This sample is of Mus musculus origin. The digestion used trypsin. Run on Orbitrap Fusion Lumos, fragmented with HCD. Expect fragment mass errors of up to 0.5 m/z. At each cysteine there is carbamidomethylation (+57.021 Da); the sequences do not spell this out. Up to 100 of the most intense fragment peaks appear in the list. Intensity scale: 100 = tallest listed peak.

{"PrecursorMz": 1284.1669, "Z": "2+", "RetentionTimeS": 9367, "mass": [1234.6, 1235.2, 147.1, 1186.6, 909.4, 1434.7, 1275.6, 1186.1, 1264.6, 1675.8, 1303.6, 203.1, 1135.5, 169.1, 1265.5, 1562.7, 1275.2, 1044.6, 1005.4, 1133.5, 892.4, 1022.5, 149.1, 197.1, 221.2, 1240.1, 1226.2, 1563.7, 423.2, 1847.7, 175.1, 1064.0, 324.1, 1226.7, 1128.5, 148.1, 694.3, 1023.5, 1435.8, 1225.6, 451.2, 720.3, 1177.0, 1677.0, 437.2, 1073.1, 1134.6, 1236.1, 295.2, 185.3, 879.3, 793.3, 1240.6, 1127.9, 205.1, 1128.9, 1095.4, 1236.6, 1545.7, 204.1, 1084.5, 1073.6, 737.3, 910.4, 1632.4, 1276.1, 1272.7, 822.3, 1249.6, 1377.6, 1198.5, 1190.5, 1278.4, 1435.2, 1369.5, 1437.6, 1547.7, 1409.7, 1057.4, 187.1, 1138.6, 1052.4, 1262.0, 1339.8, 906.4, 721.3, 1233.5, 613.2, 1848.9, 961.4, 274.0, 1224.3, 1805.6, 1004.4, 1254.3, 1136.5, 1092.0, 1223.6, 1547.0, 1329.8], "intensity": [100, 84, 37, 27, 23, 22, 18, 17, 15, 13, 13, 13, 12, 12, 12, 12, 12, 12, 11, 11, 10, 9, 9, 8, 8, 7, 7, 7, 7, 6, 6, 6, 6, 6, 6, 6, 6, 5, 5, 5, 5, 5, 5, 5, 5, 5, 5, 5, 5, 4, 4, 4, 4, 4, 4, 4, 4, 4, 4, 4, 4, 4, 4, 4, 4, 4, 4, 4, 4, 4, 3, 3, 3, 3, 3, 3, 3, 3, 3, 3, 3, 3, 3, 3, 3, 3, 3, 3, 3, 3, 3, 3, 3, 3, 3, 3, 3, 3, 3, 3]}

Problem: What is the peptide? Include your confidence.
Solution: VPPEGPWELQGIELLSQNELYR
Estimated confidence: 0.99

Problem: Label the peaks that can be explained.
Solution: 1234.6 -> y(21) 2+, 1186.6 -> y(20) 2+, 909.4 -> y(7), 1434.7 -> y(12), 1264.6 -> y(10), 1675.8 -> y(14), 1303.6 -> b(12), 1135.5 -> y(9), 169.1 -> a(2), 1265.5 -> y(10) isotope, 1562.7 -> y(13), 1275.2 -> p-H2O 2+, 1044.6 -> y(17) 2+, 1005.4 -> b(9), 1133.5 -> b(10), 892.4 -> b(8), 1022.5 -> y(8), 197.1 -> b(2), 1563.7 -> y(13) isotope, 423.2 -> b(4), 175.1 -> y(1), 694.3 -> y(5), 1023.5 -> y(8) isotope, 451.2 -> y(3), 1677.0 -> y(14) isotope, 1073.1 -> y(18) 2+, 1134.6 -> b(10) isotope, 910.4 -> y(7) isotope, 822.3 -> y(6), 1377.6 -> y(11), 1190.5 -> b(11), 1004.4 -> y(8)-H2O, 1136.5 -> y(9) isotope

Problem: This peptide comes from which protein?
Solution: Glycerol-3-phosphate acyltransferase 2, mitochondrial (Gpat2, Q14DK4), residues 574 to 595.

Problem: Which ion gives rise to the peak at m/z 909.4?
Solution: The m/z 909.4 peak is y(7), meaning the last 7 residues (SQNELYR), charge 1+.

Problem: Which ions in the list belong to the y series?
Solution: y1, y3, y5, y6, y7, y8, y9, y10, y11, y12, y13, y14, y17, y18, y20 and y21.